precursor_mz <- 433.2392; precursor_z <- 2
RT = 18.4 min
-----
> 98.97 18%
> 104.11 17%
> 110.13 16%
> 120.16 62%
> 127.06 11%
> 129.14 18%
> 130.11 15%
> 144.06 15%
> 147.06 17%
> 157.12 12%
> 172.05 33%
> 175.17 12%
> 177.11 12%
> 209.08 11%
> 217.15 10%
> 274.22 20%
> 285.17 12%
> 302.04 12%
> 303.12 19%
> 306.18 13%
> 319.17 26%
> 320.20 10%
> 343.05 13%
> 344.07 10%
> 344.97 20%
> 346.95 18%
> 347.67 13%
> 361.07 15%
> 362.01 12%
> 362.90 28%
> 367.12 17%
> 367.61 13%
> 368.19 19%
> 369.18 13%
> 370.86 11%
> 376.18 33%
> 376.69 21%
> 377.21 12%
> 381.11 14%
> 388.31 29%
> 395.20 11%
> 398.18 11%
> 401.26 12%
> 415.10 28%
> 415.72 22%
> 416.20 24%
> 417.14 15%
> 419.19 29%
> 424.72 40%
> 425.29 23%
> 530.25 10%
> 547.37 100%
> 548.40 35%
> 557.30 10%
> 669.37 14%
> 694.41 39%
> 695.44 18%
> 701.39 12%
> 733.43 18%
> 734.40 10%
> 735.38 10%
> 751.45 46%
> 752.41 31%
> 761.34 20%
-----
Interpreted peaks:
104.11  Imm-M
120.16  Imm-F
129.14  y1-H2O
144.06  a2
147.06  y1
172.05  b2
274.22  y4++
285.17  y2-H2O
302.04  b3-NH3
303.12  y2
319.17  b3
347.67  y5++
376.18  y6++
424.72  p-H2O++
547.37  y4
548.40  y4 13C
694.41  y5
695.44  y5 13C
701.39  b6-H2O
751.45  y6
Hits:
1. NGFLMRK [95%]
Mods: none
Calculated monoisotopic mass: 864.4640 Da
Precursor mass error: -0.2 ppm
Backbone bonds with an ion: 5 of 6
Protein's organism: Homo sapiens
Observed mass: 864.464 Da
Order not shown by the fragments: L4-M5

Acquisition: This one is from Homo sapiens. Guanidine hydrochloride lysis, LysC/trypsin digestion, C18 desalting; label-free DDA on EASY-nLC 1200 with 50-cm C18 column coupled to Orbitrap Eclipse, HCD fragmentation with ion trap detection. Conditions of this sample: clinical group: ovarian surgery patients. The digest was prepared with trypsin. The instrument was Orbitrap Eclipse, and the fragmentation method was HCD. Fragments were measured at unit resolution, so match them within 0.5 m/z.